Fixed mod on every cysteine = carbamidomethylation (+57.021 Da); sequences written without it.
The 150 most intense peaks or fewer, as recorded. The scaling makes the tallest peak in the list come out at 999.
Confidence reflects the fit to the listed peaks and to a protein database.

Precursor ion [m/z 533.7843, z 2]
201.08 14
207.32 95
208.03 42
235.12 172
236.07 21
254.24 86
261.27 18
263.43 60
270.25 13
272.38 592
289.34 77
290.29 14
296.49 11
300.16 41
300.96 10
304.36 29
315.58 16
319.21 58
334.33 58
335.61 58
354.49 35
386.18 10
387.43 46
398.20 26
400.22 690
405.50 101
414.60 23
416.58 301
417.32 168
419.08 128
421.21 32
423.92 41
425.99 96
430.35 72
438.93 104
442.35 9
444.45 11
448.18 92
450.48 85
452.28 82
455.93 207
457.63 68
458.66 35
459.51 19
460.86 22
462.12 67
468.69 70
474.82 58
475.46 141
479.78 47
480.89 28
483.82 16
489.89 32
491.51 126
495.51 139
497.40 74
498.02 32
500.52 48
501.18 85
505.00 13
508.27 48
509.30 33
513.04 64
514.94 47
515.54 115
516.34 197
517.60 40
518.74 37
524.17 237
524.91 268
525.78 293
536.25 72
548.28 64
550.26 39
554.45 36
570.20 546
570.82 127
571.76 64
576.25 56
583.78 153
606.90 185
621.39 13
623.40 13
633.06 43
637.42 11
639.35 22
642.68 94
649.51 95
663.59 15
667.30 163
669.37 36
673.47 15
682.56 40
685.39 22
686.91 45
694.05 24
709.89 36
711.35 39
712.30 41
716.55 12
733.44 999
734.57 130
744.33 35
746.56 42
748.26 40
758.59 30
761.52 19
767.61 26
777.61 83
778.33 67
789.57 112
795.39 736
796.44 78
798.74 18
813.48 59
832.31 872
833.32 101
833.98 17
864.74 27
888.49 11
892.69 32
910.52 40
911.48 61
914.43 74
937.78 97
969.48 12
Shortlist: {"SFVYGLQPR": "99%"}
Monoisotopic mass: 1065.5607 Da | Cleavages seen: 5 of 8 | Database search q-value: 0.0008 | From protein: ATP-citrate synthase (M408DRAFT_13686, A0A0C3BPI3) | Residues: 543-551 | Protein's organism: Serendipita vermifera | Measured neutral mass: 1065.554 Da | Residues the ladder does not order: S1-F2, G5-L6, P8-R9
Peak annotations: b(2) 235.12, y(2)-H2O 254.24, y(3) 400.22, y(7)²⁺ 416.58, parent-H2O²⁺ 524.91, b(5)-H2O 536.25, y(5) 570.20, b(6) 667.30, y(6) 733.44, y(6) 13C 734.57, b(7)-NH3 778.33, b(7) 795.39, b(7) 13C 796.44, y(7) 832.31, y(7) 13C 833.32

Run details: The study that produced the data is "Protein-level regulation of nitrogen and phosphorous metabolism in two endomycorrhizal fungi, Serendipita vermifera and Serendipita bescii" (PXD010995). Sample: Serendipita vermifera MAFF 305830. The sample: method: 2D LC-MS/MS, LTQ Orbitrap. Digestion protease: trypsin. Fragment tolerance: 0.5 m/z.